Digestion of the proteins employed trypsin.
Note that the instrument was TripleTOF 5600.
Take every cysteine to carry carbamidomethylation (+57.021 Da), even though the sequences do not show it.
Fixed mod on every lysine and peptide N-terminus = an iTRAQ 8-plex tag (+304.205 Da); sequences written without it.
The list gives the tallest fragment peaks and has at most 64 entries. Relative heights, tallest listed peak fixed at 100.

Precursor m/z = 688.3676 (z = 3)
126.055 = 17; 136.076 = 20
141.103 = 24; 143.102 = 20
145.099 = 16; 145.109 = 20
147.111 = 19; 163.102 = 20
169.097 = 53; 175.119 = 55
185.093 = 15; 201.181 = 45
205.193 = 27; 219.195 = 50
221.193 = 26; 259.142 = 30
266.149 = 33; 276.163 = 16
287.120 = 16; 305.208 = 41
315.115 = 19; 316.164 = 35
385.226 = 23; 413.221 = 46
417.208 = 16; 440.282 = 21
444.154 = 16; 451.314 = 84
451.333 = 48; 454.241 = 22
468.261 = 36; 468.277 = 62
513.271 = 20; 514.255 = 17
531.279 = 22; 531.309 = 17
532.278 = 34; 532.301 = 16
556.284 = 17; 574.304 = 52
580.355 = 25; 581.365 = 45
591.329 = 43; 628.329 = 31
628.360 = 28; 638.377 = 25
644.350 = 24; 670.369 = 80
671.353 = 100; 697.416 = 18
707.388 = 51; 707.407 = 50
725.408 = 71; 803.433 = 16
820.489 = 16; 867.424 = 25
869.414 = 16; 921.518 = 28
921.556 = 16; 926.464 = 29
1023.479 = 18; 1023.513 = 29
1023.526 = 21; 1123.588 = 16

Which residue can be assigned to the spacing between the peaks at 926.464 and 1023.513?
Gap 97.049: proline (P), residue mass 97.053.

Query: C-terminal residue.
Lysine, i.e. K.

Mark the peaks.
451.314: y1 +K
580.355: y2 +E
926.464: y5 +GCE
1023.513: y6 +P
468.277: b1 +Y
581.365: b2 +L
638.377: b3 +G
725.408: b4 +S
707.407: b4-H2O
820.489: b5-H2O
921.518: b6-H2O
440.282: a1
697.416: a4
444.154: internal-PGCE
136.076: immonium Y

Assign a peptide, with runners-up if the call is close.
YLGSLTTPGCEEK 0.99

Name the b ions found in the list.
b1, b2, b3 and b4.

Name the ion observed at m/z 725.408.
You are looking at b4 at m/z 725.408, which corresponds to the first 4 residues (YLGS), charge 1+.

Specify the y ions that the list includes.
y1, y2, y5 and y6.